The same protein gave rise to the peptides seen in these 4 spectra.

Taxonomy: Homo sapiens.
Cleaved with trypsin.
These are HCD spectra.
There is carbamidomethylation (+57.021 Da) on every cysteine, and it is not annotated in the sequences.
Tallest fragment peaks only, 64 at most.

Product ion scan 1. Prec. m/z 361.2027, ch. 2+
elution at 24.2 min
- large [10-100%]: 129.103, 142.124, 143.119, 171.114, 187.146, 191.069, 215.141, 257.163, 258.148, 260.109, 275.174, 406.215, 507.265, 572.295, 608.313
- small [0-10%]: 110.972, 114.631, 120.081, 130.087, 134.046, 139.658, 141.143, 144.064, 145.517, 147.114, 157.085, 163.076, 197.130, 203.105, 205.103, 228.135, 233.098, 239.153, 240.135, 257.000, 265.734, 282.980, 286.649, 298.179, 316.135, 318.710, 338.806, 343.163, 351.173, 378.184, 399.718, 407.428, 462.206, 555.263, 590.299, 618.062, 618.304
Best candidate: ITTMQK
Est. probability: 0.99
Annotation: y1-H2O = 129.103 | y1-NH3 = 130.087 | y1 = 147.114 | a2 = 187.146 | b2-H2O = 197.130 | int(TT) = 203.105 | int(TM-CO) = 205.103 | b2 = 215.141 | int(TM) = 233.098 | y2-H2O = 257.163 | y2-NH3 = 258.148 | int(MQ) = 260.109 | y2 = 275.174 | b3-H2O = 298.179 | y3 = 406.215 | int(TTMQ) = 462.206 | y4 = 507.265 | y5-H2O = 590.299 | y5 = 608.313

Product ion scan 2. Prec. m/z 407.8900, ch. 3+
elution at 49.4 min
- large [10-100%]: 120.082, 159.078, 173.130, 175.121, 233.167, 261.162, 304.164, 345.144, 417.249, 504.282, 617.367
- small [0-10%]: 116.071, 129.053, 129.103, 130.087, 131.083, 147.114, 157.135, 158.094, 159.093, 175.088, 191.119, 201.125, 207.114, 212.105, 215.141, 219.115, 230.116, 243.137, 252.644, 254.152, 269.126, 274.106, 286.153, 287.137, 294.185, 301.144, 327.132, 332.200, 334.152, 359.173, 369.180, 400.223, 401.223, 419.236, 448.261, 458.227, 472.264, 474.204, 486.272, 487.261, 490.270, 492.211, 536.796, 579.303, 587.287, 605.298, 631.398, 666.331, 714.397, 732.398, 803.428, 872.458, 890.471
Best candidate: LFASADISLER
Est. probability: 0.99
Annotation: imm. F = 120.082 | int(AS-CO) = 131.083 | y1-NH3 = 158.094 | int(AS) = 159.078 | int(IS-CO) = 173.130 | y1 = 175.121 | int(FA-CO) = 191.119 | int(IS) = 201.125 | int(ASA-H2O) = 212.105 | int(LE-CO) = 215.141 | int(FA) = 219.115 | int(ASA) = 230.116 | a2 = 233.167 | int(LE) = 243.137 | y4 2+ = 252.644 | b2 = 261.162 | int(SAD) = 274.106 | y2-H2O = 286.153 | y2-NH3 = 287.137 | y2 = 304.164 | b3 = 332.200 | int(ASAD) = 345.144 | y3-NH3 = 400.223 | b4-H2O = 401.223 | y3 = 417.249 | b4 = 419.236 | b5-H2O = 472.264 | y4-H2O = 486.272 | y4-NH3 = 487.261 | b5 = 490.270 | y4 = 504.282 | b6-H2O = 587.287 | b6 = 605.298 | y5 = 617.367 | y6 = 732.398 | y7 = 803.428 | y8-H2O = 872.458 | y8 = 890.471

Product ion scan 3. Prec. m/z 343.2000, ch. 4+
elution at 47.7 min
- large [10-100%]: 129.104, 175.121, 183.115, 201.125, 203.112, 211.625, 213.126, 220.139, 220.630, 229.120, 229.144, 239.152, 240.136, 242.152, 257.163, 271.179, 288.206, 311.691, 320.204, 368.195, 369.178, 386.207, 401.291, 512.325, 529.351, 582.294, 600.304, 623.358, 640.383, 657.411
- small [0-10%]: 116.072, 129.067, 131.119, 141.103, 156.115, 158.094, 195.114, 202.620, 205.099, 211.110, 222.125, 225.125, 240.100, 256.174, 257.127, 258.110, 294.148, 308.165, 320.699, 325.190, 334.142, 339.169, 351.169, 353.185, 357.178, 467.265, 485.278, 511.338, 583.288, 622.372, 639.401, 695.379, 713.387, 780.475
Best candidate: KQEVDLQQLIR
Est. probability: 0.90
Annotation: y1-NH3 = 158.094 | y1 = 175.121 | int(EV-CO) = 201.125 | int(EV-H2O) = 211.110 | int(EV) = 229.120 | b2-H2O = 239.152 | int(QE-H2O) = 240.100 | b2-NH3 = 240.136 | int(LQ) = 242.152 | int(QQ) = 257.127 | b2 = 257.163 | int(QE) = 258.110 | y2-NH3 = 271.179 | y2 = 288.206 | y5-NH3 2+ = 320.699 | int(QEV-H2O) = 339.169 | int(QEV) = 357.178 | b3-H2O = 368.195 | b3-NH3 = 369.178 | b3 = 386.207 | y3 = 401.291 | b4-H2O = 467.265 | b4 = 485.278 | y4-H2O = 511.338 | y4-NH3 = 512.325 | y4 = 529.351 | b5-H2O = 582.294 | b5 = 600.304 | y5-NH3 = 640.383 | y5 = 657.411 | b6-H2O = 695.379 | b6 = 713.387

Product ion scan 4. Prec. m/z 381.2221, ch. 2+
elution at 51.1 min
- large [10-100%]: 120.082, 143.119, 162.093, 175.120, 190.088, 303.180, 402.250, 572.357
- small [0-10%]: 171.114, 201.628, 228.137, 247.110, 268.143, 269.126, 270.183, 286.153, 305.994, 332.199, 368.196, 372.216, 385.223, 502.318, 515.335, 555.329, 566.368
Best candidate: [+42.0106]-FGIVQR
Est. probability: 0.99
Annotation: imm. F = 120.082 | int(GI-CO) = 143.119 | a1 = 162.093 | int(GI) = 171.114 | y1 = 175.120 | b1 = 190.088 | int(VQ) = 228.137 | b2 = 247.110 | int(GIV) = 270.183 | y2-NH3 = 286.153 | y2 = 303.180 | a3 = 332.199 | precursor-H2O 2+ = 372.216 | y3-NH3 = 385.223 | y3 = 402.250 | y4 = 515.335 | y5-NH3 = 555.329 | y5 = 572.357

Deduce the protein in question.
Gasdermin-E (GSDME, O60443).

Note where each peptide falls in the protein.
KQEVDLQQLIR (120-130), ITTMQK (162-167), FGIVQR (445-450), LFASADISLER (451-461).

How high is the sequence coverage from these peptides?
34/496 residues (7%).